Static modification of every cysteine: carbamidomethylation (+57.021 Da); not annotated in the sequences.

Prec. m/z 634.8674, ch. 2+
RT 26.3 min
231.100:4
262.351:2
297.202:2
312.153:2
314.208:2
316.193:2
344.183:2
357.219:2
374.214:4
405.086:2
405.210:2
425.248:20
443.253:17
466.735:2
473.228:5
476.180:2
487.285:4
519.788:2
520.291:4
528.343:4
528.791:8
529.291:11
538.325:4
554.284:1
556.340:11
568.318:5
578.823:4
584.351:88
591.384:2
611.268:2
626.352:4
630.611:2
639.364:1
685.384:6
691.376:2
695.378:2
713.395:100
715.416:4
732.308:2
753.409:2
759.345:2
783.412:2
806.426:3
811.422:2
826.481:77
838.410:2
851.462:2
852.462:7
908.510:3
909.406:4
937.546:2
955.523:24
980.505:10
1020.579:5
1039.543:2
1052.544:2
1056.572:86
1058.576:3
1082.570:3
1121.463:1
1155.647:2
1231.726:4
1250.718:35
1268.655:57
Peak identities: y3 at 374.214, y5 at 584.351, y6 at 713.395, y7 at 826.481, y8 at 955.523, y9 at 1056.572, y9^2+ at 528.791, y10 at 1155.647, b3 at 314.208, b4 at 443.253, b5 at 556.340, b6 at 685.384, y6-H2O at 695.378, y9-NH3 at 1039.543, y9-H2O^2+ at 519.788, b5-H2O at 538.325, a5 at 528.343, precursor-NH3^2+ at 626.352, int TE at 231.100, int TEI at 344.183, int TEIE at 473.228
Proposed peptide: LVTEIEPLQAR
Probability: 99%
Also possible: n/a
Monoisotopic mass: 1267.7136 Da; Cleavages seen: 7 of 10; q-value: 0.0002; Source protein: Hsp70-Hsp90 organising protein (AM588_10003564, W2GQV5); Neutral mass: 1267.720 Da; Order taken from the database: P7-L8, Q9-R11

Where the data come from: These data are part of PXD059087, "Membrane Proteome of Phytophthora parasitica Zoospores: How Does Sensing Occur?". organism=Phytophthora nicotianae. Sample conditions: material: zoospore flagella membrane fraction; time: zoospore stage; medium: V8 liquid medium, then 2% water agar for 7 days, zoospores released in water; extract: membrane-enriched (Mem-PER), SDS-PAGE gel band in-gel tryptic digest. Proteins were cut into peptides with trypsin. The mass spectrometer used for acquisition was timsTOF Pro.